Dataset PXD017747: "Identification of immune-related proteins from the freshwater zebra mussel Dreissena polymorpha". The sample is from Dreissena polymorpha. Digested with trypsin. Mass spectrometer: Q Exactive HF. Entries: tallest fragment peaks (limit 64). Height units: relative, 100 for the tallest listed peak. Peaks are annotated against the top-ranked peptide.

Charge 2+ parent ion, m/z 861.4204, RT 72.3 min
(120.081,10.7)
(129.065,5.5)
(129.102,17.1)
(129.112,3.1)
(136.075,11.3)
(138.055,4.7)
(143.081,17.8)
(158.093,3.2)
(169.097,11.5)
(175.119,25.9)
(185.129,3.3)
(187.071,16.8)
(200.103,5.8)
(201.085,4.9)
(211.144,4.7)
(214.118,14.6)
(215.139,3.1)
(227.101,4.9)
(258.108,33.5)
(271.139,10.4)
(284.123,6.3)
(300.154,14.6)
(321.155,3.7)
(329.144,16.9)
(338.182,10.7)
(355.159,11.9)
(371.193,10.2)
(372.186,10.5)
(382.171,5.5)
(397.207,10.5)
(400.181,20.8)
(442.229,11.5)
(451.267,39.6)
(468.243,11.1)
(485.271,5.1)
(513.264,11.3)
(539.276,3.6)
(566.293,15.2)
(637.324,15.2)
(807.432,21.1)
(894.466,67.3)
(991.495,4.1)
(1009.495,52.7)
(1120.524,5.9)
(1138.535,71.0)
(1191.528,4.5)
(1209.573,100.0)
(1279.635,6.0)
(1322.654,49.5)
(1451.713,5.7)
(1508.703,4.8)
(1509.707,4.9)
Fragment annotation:
y1: 175.119
y2: 338.182
y3: 451.267
y4: 566.293
y5: 637.324
y7: 807.432
y8: 894.466
y9: 1009.495
y10: 1138.535
y11: 1209.573
y12: 1322.654
y13: 1451.713
y14: 1508.703
b2: 143.081
b3: 214.118
b4: 271.139
b5: 400.181
b6: 513.264
y1-NH3: 158.093
y2-NH3: 321.155
y9-H2O: 991.495
y10-H2O: 1120.524
b5-H2O: 382.171
a5: 372.186
a6: 485.271
internal AG: 129.065
internal LA: 185.129
internal GE: 187.071
internal AAG: 200.103
internal AE: 201.085
internal AGE: 258.108
internal GEL: 300.154
internal AAGE: 329.144
internal AGEL: 371.193
imm. R: 129.112
imm. Y: 136.075
y14 13C: 1509.707
Best hit: AAAGELAEDSGLADLYR - very strong, 99%
Modifications: none | Calculated monoisotopic mass: 1720.8268 Da | Mass error: -0.3 ppm | Matched intensity: 86% | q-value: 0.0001 | Measured neutral mass: 1720.826 Da | Order not shown by the fragments: G11-L12